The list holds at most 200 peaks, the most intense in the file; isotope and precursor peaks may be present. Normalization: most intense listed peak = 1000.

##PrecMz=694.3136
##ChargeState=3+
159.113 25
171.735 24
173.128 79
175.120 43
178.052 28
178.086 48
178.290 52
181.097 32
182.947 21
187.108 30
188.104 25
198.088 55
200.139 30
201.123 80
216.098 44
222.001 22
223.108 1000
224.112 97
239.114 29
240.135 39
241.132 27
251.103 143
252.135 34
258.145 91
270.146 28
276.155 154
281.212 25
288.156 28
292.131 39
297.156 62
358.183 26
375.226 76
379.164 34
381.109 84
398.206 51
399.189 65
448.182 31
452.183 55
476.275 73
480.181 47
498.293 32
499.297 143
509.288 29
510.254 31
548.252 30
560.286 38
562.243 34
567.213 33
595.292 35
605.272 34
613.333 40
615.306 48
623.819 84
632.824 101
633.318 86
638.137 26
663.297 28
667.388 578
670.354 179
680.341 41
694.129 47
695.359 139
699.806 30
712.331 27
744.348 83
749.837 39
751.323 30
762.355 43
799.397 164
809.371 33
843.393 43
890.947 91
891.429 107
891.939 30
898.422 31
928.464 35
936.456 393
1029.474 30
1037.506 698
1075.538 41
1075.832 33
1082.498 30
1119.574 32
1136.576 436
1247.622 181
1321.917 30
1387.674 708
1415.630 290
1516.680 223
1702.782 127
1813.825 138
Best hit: SYQSVTC(triox)QVTHEGHTVEK [0.90]
Mods: trioxidation on C7
Backbone bonds with an ion: 14 of 17
Measured neutral mass: 2079.919 Da
Order not shown by the fragments: S1-Y2, S4-V5, E17-K18
Ions assigned:
159.113: internal SV-CO
173.128: internal VT-CO
187.108: internal SV
188.104: internal QS-CO
198.088: internal QS-H2O
201.123: internal VT
216.098: internal QS
223.108: a2
224.112: a2 isotope
239.114: internal TH
251.103: b2
258.145: y2-H2O
270.146: internal SVT-H2O
276.155: y2
288.156: internal SVT
292.131: internal YQ
375.226: y3
379.164: b3
381.109: internal TC(triox)Q
448.182: b4-H2O
476.275: y4
480.181: internal VTC(triox)Q
510.254: y9-H2O++
613.333: y5
623.819: y11-H2O++
632.824: y11++
670.354: y6
699.806: y12-NH3++
749.837: y13-H2O++
799.397: y7
936.456: y8
1037.506: y9
1136.576: y10
1415.630: y12
1516.680: y13
1702.782: y15
1813.825: y16-NH3

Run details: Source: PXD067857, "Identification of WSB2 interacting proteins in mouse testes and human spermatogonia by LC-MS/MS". The study's record names Homo sapiens and Mus musculus. Digested with trypsin. Instrument for these spectra: Orbitrap Fusion Lumos. Processing: isotope clusters collapsed and converted to charge 1; other peaks left as measured.